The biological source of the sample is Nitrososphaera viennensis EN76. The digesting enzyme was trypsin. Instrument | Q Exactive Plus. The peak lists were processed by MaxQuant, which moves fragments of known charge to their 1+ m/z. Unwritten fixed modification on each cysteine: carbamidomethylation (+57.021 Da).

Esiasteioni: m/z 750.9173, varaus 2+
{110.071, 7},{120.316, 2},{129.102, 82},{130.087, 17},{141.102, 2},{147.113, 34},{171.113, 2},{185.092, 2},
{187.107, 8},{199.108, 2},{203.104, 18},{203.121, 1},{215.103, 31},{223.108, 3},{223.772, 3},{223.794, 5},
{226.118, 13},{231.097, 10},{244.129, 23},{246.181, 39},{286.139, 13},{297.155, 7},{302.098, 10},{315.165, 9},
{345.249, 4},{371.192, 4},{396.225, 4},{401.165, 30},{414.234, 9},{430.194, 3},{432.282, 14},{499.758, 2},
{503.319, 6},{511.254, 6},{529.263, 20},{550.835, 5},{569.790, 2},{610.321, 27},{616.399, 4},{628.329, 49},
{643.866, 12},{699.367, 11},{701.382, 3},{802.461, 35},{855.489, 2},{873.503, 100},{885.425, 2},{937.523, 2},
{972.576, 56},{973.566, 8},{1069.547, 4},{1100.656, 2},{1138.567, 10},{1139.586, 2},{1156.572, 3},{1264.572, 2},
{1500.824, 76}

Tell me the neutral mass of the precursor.
1499.820 Da, found by subtracting 1.00728 from the m/z and multiplying the difference by 2.

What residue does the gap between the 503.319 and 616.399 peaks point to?
A difference of 113.080 is observed; it matches leucine or isoleucine (L/I), residue mass 113.084.

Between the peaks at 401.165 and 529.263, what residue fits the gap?
The spacing comes out at 128.098. That corresponds to lysine (K), residue mass 128.095.

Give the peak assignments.
147.11 y1 +K
246.18 y2 +V
345.25 y3 +V
432.28 y4 +S
503.32 y5 +A
616.40 y6 +L
802.46 y8 +GE
873.50 y9 +A
972.58 y10 +V
1100.66 y11 +K
550.84 y11^2+
643.87 y13^2+ +AD
701.38 y14^2+ +D
215.10 b2 +VD
286.14 b3 +A
401.17 b4 +D
529.26 b5 +K
628.33 b6 +V
699.37 b7 +A
885.43 b9 +GE
499.76 b10^2+ +L
1069.55 b11 +A
1156.57 b12 +S
129.10 y1-H2O
130.09 y1-NH3
855.49 y9-H2O
511.25 b5-H2O
610.32 b6-H2O
1138.57 b12-H2O
569.79 b12-H2O^2+
187.11 a2
1500.82 prec
171.11 internal-VA
244.13 internal-DK
302.10 internal-DAD
315.17 internal-ADK
371.19 internal-AGEL
414.23 internal-ADKV
430.19 internal-DADK

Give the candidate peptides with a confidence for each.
{"VDADKVAGELASVVK": "99%"}

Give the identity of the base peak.
The peak at m/z 873.503 is assigned to y9, which represents the last 9 residues (AGELASVVK), charge 1+.

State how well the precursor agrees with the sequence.
The calculated m/z equals 750.9170; accordingly, the error equals +0.3 ppm.